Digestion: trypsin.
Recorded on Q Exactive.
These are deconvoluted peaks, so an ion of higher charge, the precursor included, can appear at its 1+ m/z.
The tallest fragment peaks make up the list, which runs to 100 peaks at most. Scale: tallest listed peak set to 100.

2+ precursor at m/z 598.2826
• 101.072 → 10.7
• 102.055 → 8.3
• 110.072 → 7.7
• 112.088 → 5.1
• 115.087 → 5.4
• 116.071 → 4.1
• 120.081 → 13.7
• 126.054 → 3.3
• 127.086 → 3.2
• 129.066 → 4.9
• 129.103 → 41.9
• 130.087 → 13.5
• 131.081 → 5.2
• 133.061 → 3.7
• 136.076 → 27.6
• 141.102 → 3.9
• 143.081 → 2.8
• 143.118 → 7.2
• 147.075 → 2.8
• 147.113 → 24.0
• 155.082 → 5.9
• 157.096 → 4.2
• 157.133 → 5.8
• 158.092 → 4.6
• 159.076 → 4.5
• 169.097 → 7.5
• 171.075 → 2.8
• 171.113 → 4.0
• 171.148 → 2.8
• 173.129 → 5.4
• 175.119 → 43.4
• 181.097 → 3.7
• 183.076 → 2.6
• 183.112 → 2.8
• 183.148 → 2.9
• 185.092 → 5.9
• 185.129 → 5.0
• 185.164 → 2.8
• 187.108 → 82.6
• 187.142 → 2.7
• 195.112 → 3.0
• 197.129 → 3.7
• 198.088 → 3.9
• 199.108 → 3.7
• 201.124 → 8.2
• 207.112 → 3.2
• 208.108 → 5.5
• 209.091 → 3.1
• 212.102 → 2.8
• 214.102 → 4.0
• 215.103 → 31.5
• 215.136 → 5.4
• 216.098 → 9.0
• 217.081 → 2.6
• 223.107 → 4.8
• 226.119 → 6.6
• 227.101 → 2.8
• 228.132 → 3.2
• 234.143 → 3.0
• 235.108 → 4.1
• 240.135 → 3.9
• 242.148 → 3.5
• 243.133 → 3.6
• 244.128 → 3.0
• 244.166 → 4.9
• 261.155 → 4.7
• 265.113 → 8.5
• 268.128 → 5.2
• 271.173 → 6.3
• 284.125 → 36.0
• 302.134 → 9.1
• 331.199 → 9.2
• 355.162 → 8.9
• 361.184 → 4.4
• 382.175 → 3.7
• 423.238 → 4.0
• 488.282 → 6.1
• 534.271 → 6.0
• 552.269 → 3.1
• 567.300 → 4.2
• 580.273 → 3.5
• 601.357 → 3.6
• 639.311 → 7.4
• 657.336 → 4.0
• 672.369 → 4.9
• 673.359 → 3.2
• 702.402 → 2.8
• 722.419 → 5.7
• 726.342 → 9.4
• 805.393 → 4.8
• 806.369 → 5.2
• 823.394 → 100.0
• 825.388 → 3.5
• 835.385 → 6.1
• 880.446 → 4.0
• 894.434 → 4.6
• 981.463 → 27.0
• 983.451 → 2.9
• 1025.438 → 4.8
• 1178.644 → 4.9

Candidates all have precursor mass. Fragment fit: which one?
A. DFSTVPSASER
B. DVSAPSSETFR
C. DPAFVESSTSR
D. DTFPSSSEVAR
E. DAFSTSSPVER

Pick B, DVSAPSSETFR.

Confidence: 99%
Peaks accounted for: 175.119 -> y_1; 423.238 -> y_3; 639.311 -> y_5; 726.342 -> y_6; 823.394 -> y_7; 894.434 -> y_8; 981.463 -> y_9; 215.103 -> b_2; 302.134 -> b_3; 158.092 -> y_1-NH3; 534.271 -> y_4-H2O; 805.393 -> y_7-H2O; 806.369 -> y_7-NH3; 284.125 -> b_3-H2O; 355.162 -> b_4-H2O; 187.108 -> a_2; 131.081 -> int. SA-CO; 141.102 -> int. AP-CO; 157.096 -> int. PS-CO; 159.076 -> int. SA; 169.097 -> int. AP; 185.092 -> int. PS; 217.081 -> int. SE; 102.055 -> imm. E; 112.088 -> imm. R-NH3; 120.081 -> imm. F